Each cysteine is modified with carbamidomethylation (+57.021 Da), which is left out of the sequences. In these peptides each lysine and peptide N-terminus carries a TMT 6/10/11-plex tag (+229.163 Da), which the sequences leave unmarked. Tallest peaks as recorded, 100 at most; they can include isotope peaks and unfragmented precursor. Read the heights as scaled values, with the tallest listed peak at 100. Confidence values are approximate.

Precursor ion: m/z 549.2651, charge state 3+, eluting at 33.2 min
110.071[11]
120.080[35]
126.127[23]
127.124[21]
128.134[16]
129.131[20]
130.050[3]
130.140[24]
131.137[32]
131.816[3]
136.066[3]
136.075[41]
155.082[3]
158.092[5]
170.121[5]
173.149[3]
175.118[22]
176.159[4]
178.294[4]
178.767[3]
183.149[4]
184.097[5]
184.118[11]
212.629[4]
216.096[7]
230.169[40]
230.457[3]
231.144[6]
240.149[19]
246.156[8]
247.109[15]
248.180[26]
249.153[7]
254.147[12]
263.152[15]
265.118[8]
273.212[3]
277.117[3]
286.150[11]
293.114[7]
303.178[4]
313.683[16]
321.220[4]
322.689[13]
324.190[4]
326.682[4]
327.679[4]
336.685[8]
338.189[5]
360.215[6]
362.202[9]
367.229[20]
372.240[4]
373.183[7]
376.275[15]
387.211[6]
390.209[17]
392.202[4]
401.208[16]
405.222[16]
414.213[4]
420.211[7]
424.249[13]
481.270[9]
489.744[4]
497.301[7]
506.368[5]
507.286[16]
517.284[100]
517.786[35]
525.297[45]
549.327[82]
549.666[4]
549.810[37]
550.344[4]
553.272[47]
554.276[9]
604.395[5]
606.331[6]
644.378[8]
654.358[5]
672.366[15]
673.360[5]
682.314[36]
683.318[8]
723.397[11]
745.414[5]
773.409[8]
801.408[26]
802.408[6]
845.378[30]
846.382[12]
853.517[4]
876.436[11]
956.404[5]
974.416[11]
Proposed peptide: HGTFEYEYSQR
Confidence: 99%
Close rivals: none
Mods: only the fixed ones
Mass error: -0.0 ppm
Share of listed intensity explained: 57%
Backbone bonds with an ion: 10 of 10
Neutral mass: 1644.773 Da
Peptide ends: one end was not made by the enzyme
Fragment matches: 175.118 = y1 | 303.178 = y2 | 390.209 = y3 | 553.272 = y4 | 682.314 = y5 | 845.378 = y6 | 974.416 = y7 | 367.229 = b1 | 184.118 = b1 2+ | 424.249 = b2 | 212.629 = b2 2+ | 525.297 = b3 | 263.152 = b3 2+ | 672.366 = b4 | 336.685 = b4 2+ | 801.408 = b5 | 401.208 = b5 2+ | 158.092 = y1-NH3 | 286.150 = y2-NH3 | 373.183 = y3-NH3 | 956.404 = y7-H2O | 507.286 = b3-H2O | 254.147 = b3-H2O 2+ | 654.358 = b4-H2O | 327.679 = b4-H2O 2+ | 392.202 = b5-H2O 2+ | 497.301 = a3 | 773.409 = a5 | 216.096 = SQ internal | 265.118 = EY-CO internal | 277.117 = FE internal | 293.114 = EY internal | 110.071 = imm(H) | 120.080 = imm(F) | 136.075 = imm(Y) | 230.169 = tag ion | 126.127 = reporter | 127.124 = reporter | 128.134 = reporter | 129.131 = reporter | 130.140 = reporter | 131.137 = reporter | 554.276 = y4 isotope | 683.318 = y5 isotope | 802.408 = b5 isotope | 846.382 = y6 isotope

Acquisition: The study covers Homo sapiens and Mus musculus. Sample details: method: TMT isobaric labelling, high pH reversed-phase fractionation, nanoLC-MS/MS DDA; fraction: fraction 7. Enzyme: trypsin. Note that fragmentation was by HCD.